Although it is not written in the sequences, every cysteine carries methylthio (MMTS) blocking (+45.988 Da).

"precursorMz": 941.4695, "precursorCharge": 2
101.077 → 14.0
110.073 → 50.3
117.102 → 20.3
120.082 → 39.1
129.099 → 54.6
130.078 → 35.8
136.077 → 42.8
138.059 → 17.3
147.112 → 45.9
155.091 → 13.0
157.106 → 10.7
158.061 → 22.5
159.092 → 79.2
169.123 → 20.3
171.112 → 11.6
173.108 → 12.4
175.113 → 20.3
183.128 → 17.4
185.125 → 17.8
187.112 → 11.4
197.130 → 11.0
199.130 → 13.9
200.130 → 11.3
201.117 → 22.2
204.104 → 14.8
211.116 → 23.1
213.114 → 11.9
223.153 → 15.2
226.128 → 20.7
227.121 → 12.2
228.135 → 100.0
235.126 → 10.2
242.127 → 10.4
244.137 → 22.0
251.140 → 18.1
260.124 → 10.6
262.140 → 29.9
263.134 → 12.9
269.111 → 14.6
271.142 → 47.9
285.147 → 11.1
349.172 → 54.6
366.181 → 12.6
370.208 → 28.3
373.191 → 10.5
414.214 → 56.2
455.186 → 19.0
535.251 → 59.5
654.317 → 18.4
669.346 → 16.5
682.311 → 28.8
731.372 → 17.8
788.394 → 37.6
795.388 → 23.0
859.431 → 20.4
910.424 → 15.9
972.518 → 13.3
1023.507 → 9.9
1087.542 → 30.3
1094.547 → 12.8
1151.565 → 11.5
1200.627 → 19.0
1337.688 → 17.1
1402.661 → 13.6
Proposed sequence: VQWMHIDLAGPVWSDK
Conf.: firm, 99%
Other contenders: none
Modified residues: none; Monoisotopic mass: 1880.9243 Da; Error: +0.1 ppm; Share of listed intensity explained: 50%; Order not shown by the fragments: V1-Q2, P11-V12
Assigned peaks:
101.077 → 14.0 (n/a)
110.073 → 50.3 (imm. H)
117.102 → 20.3 (n/a)
120.082 → 39.1 (n/a)
129.099 → 54.6 (n/a)
130.078 → 35.8 (n/a)
136.077 → 42.8 (n/a)
138.059 → 17.3 (n/a)
147.112 → 45.9 (y1+)
155.091 → 13.0 (n/a)
157.106 → 10.7 (n/a)
158.061 → 22.5 (n/a)
159.092 → 79.2 (imm. W)
169.123 → 20.3 (n/a)
171.112 → 11.6 (n/a)
173.108 → 12.4 (n/a)
175.113 → 20.3 (n/a)
183.128 → 17.4 (n/a)
185.125 → 17.8 (n/a)
187.112 → 11.4 (n/a)
197.130 → 11.0 (int(PV))
199.130 → 13.9 (n/a)
200.130 → 11.3 (n/a)
201.117 → 22.2 (n/a)
204.104 → 14.8 (n/a)
211.116 → 23.1 (n/a)
213.114 → 11.9 (n/a)
223.153 → 15.2 (n/a)
226.128 → 20.7 (n/a)
227.121 → 12.2 (n/a)
228.135 → 100.0 (b2+)
235.126 → 10.2 (n/a)
242.127 → 10.4 (n/a)
244.137 → 22.0 (n/a)
251.140 → 18.1 (n/a)
260.124 → 10.6 (n/a)
262.140 → 29.9 (y2+)
263.134 → 12.9 (n/a)
269.111 → 14.6 (n/a)
271.142 → 47.9 (n/a)
285.147 → 11.1 (n/a)
349.172 → 54.6 (y3+)
366.181 → 12.6 (n/a)
370.208 → 28.3 (n/a)
373.191 → 10.5 (n/a)
414.214 → 56.2 (b3+)
455.186 → 19.0 (int(WMH))
535.251 → 59.5 (y4+)
654.317 → 18.4 (a5+)
669.346 → 16.5 (y12++)
682.311 → 28.8 (b5+)
731.372 → 17.8 (y6+)
788.394 → 37.6 (y7+)
795.388 → 23.0 (n/a)
859.431 → 20.4 (y8+)
910.424 → 15.9 (b7+)
972.518 → 13.3 (y9+)
1023.507 → 9.9 (b8+)
1087.542 → 30.3 (y10+)
1094.547 → 12.8 (b9+)
1151.565 → 11.5 (b10+)
1200.627 → 19.0 (y11+)
1337.688 → 17.1 (y12+)
1402.661 → 13.6 (n/a)

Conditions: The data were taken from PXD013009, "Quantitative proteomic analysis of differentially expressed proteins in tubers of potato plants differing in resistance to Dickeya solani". In terms of species, the sample is from Solanum tuberosum. The study compares tuber proteomes of potato cultivars and diploid Solanum hybrid clones that are highly resistant or susceptible to the soft-rot bacterium Dickeya solani. Tubers were wounded and inoculated with bacteria, mock-inoculated with water, or left intact, and sampled 8 hours later for label-free proteomics. Sample conditions: material: tuber tissue. Digestion enzyme: trypsin. Instrument of acquisition: Q Exactive.